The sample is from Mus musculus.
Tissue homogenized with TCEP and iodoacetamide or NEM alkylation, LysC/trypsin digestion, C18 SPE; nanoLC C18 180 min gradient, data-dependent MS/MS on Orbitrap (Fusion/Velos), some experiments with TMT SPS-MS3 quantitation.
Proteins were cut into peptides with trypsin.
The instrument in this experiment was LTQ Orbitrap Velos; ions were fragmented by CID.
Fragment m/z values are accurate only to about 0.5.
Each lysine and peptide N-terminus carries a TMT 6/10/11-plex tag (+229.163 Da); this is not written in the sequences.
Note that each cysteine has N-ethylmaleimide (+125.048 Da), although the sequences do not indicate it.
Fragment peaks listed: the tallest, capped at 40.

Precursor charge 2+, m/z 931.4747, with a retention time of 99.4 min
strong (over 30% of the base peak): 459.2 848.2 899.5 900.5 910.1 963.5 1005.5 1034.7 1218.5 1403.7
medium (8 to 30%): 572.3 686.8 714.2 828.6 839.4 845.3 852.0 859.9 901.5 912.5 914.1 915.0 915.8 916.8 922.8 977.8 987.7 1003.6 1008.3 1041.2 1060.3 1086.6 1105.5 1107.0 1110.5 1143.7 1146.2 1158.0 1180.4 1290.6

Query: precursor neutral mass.
1860.935 Da, which is the difference m/z − 1.00728 multiplied by 2.

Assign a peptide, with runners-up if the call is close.
NDIFEDAAILCQR, 0.99

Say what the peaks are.
899.5 y(7), 1143.7 y(9), 1290.6 y(10), 1403.7 y(11), 459.2 b(2), 572.3 b(3), 963.5 b(6), 1034.7 b(7), 1105.5 b(8), 1218.5 b(9), 900.5 y(7) isotope

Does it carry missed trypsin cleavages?
Missed cleavages: none.

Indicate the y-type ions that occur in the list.
y7, y9, y10 and y11.